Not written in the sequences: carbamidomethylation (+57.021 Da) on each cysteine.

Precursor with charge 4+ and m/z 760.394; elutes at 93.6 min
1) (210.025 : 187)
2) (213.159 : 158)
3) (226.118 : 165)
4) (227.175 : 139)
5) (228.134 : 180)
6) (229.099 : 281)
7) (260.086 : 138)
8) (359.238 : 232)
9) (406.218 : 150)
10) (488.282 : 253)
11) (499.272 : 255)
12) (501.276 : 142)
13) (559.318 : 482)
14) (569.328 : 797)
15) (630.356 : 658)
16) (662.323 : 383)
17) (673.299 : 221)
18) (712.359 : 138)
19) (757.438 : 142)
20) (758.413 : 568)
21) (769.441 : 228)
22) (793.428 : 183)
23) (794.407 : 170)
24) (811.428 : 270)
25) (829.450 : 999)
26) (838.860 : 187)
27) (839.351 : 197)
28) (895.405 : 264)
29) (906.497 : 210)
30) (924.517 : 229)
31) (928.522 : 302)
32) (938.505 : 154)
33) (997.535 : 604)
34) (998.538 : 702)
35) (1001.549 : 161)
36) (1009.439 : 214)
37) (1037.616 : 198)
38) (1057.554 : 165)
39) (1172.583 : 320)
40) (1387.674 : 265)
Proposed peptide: INTGTPQVLLVLTDGQ(+0.98)SQDEVAQAAEALR (0.75) / INTGTPQVLLVLTDGQSQ(+0.98)DEVAQAAEALR (0.20)
From protein: Collagen alpha-6(VI) chain (COL6A6, A6NMZ7) | Protein's organism: Homo sapiens | Measured neutral mass: 3037.547 Da
Peak labels (first sequence):
int(VL): 213.159
int(PQ): 226.118
int(LL): 227.175
b2: 228.134
y3: 359.238
y8-H2O^2: 406.218
y4: 488.282
y5: 559.318
y6: 630.356
b7: 712.359
y7: 758.413
b8-H2O: 793.428
b8-NH3: 794.407
b8: 811.428
y8: 829.450
y17^2: 895.405
b9-H2O: 906.497
b9: 924.517
y9: 928.522
y10: 1057.554
y11: 1172.583
y13: 1387.674

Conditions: The sample was taken from Homo sapiens. The sample: material: lung tissue; clinical group: adjacent non-malignant lung tissue; method: nanoLC-MS/MS, Q Exactive Plus, data-dependent, label-free. Protease for the digest: trypsin. Method used for fragmentation: HCD.